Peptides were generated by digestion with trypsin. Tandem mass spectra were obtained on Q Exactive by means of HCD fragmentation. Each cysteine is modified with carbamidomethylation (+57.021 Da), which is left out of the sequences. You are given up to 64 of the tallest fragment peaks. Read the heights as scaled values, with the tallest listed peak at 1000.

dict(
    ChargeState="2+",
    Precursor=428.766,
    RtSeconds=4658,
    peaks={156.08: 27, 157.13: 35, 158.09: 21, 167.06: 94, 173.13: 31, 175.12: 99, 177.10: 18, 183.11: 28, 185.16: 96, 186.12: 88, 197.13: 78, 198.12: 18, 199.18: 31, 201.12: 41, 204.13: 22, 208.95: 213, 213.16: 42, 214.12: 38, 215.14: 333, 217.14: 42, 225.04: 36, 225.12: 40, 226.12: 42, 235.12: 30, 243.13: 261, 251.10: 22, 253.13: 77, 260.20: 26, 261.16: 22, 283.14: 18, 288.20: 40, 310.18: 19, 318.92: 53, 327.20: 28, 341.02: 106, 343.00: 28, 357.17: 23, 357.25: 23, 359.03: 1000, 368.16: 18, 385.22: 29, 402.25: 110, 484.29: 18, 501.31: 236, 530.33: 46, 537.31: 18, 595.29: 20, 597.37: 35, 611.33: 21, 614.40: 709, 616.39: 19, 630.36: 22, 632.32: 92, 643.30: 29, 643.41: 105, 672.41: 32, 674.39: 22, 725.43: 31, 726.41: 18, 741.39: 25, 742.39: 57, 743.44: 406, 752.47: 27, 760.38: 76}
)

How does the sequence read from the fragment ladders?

A neutral mass of 855.517 Da follows from the precursor at m/z 428.766 with charge 2+.

Beginning at water plus a proton (19.018), read the y ions from the C-terminus:
y1 175.12: +156.10 = R
y2 288.20: +113.08 = L/I
y3 402.25: +114.05 = N
y4 501.31: +99.06 = V
y5 614.40: +113.09 = L/I
y6 743.44: +129.04 = E
Taking the last y ion from MH+ leaves 113.08 = L/I

Answer: the peptide is IEIVNLR, with calculated mass 855.518 Da. Caveat: nothing in these steps tells L from I.

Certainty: near certain
Explained peaks: y1-NH3 (158.09) | y1 (175.12) | internal IV-CO (185.16) | internal VN-CO (186.12) | internal IV (213.16) | internal VN (214.12) | a2 (215.14) | b2-H2O (225.12) | b2 (243.13) | y2 (288.20) | internal IVN (327.20) | y3-NH3 (385.22) | y3 (402.25) | y4-NH3 (484.29) | y4 (501.31) | y5-NH3 (597.37) | y5 (614.40) | y6-H2O (725.43) | y6-NH3 (726.41) | y6 (743.44)